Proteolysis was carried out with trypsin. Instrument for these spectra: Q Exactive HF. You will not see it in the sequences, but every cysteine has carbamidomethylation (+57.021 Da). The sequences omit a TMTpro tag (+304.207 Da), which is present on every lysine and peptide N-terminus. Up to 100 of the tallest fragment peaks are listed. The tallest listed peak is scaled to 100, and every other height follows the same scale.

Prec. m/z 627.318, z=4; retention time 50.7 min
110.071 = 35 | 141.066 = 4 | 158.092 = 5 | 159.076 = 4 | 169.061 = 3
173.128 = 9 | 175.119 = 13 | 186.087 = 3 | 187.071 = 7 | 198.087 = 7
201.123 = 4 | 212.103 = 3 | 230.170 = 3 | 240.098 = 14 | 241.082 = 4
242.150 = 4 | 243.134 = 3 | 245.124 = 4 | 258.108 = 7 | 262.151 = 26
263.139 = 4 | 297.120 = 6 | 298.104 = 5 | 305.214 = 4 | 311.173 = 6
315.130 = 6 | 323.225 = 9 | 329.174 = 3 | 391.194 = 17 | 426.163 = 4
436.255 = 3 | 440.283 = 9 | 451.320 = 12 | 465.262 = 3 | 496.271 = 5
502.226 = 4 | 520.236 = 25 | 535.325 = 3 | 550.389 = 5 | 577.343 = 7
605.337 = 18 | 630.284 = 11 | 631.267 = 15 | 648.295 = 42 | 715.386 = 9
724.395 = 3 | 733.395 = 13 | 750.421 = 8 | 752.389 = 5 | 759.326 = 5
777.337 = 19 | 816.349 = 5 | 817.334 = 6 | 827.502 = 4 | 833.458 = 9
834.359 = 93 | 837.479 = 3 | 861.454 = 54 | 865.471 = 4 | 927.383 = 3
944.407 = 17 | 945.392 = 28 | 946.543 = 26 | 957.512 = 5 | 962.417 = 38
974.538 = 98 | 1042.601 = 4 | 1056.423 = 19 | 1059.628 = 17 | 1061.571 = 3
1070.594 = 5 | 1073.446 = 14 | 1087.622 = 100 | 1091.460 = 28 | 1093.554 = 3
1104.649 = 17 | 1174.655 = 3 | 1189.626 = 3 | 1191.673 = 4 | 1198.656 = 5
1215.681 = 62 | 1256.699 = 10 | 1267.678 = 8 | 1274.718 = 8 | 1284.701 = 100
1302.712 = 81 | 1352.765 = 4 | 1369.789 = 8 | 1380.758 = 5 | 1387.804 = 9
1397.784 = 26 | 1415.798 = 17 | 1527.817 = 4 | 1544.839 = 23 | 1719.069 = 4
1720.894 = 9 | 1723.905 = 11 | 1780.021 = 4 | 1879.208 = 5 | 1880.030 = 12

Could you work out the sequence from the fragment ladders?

The precursor, m/z 627.318 with charge state 4+, has neutral mass 2505.243 Da.

Series: y; read from: C-terminus; start: water plus a proton (19.018):
y1 175.119: +156.101 = R
y2 262.151: +87.032 = S
y3 391.194: +129.043 = E
y4 520.236: +129.042 = E
y5 648.295: +128.059 = Q
y6 777.337: +129.042 = E
y7 834.359: +57.022 = G
y8 962.417: +128.058 = Q
y9 1091.460: +129.043 = E
Difference between MH+ and the last y ion: 1414.79 = an unassigned stretch

b series | from N-terminus | start H+ (1.007):
b2 605.337: +604.330 = a gap that fits H + Y, or N + W, after taking off the terminal +304.21 (order open)
b3 733.395: +128.058 = Q
b4 861.454: +128.059 = Q
b5 974.538: +113.084 = L/I
b6 1087.622: +113.084 = L/I
b7 1215.681: +128.059 = Q
b8 1302.712: +87.031 = S
b9 1415.798: +113.086 = L/I
b10 1544.839: +129.041 = E

Result: <gap 604.330>QQLLQSLEQGEQEESR, incomplete where a mass is shown. L is written for L/I.

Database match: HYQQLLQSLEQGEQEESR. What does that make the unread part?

604.330 Da is [TMTpro]-HY, whose residues add up to 604.329.
Whole peptide: calculated 2505.242 Da, measured 2505.243.

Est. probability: 99%
Fragment matches:
H immonium: 110.071
y1-17: 158.092
int. GE-28: 159.076
int. GE-18: 169.061
int. SL-28: 173.128
y1: 175.119
int. QG: 186.087
int. GE: 187.071
int. SL: 201.123
int. EQ-18: 240.098
int. QL: 242.150
int. LE: 243.134
y2-17: 245.124
int. EQ: 258.108
y2: 262.151
int. EQG-18: 297.120
intact tag: 305.214
int. EQG: 315.130
y3: 391.194
y4-18: 502.226
y4: 520.236
a2: 577.343
b2: 605.337
y5-18: 630.284
y5-17: 631.267
y5: 648.295
b3-18: 715.386
b3: 733.395
y6-18: 759.326
y6: 777.337
y7-18: 816.349
y7-17: 817.334
a4: 833.458
y7: 834.359
b4: 861.454
b12^2: 865.471
y8-18: 944.407
y8-17: 945.392
a5: 946.543
b5-17: 957.512
y8: 962.417
b5: 974.538
a6: 1059.628
b6-17: 1070.594
y9-18: 1073.446
b6: 1087.622
y9: 1091.460
b7-17: 1198.656
b7: 1215.681
a8: 1274.718
b8-18: 1284.701
b8: 1302.712
a9: 1387.804
b9-18: 1397.784
b9: 1415.798
b10-17: 1527.817
b10: 1544.839